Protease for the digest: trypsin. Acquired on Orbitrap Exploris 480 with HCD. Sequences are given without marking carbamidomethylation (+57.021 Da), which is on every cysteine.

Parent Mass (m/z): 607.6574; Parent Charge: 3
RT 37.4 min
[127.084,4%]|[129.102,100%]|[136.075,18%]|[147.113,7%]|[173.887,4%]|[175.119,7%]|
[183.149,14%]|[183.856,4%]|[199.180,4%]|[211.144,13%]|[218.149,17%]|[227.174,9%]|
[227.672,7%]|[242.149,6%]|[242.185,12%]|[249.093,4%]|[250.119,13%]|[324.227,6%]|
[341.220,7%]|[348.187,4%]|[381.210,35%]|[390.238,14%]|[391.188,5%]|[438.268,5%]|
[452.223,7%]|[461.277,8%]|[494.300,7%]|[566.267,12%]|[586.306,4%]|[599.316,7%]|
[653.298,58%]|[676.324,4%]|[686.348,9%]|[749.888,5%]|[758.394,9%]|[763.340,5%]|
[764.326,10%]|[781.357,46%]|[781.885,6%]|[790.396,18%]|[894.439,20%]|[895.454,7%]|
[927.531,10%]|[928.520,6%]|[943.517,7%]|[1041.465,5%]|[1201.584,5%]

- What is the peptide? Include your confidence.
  {"LKPLLNTM[Oxidation]IQSNYNR": "99%"}

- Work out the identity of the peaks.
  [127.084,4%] ?|[129.102,100%] ?|[136.075,18%] Imm-Y|[147.113,7%] ?|[173.887,4%] ?|[175.119,7%] y1|
[183.149,14%] PL-CO internal|[183.856,4%] ?|[199.180,4%] LL-CO internal|[211.144,13%] PL internal|[218.149,17%] b4-NH3++|[227.174,9%] LL internal|
[227.672,7%] ?|[242.149,6%] IQ internal|[242.185,12%] b2|[249.093,4%] ?|[250.119,13%] ?|[324.227,6%] PLL internal|
[341.220,7%] LLN internal|[348.187,4%] ?|[381.210,35%] ?|[390.238,14%] ?|[391.188,5%] ?|[438.268,5%] PLLN internal|
[452.223,7%] y3|[461.277,8%] ?|[494.300,7%] ?|[566.267,12%] y4|[586.306,4%] ?|[599.316,7%] ?|
[653.298,58%] y5|[676.324,4%] y11-H2O++|[686.348,9%] PLLNTM[Oxidation] internal|[749.888,5%] ?|[758.394,9%] b13-NH3++|[763.340,5%] y6-H2O|
[764.326,10%] y6-NH3|[781.357,46%] y6|[781.885,6%] y13-NH3++|[790.396,18%] y13++|[894.439,20%] y7|[895.454,7%] ?|
[927.531,10%] b8|[928.520,6%] ?|[943.517,7%] ?|[1041.465,5%] y8|[1201.584,5%] ?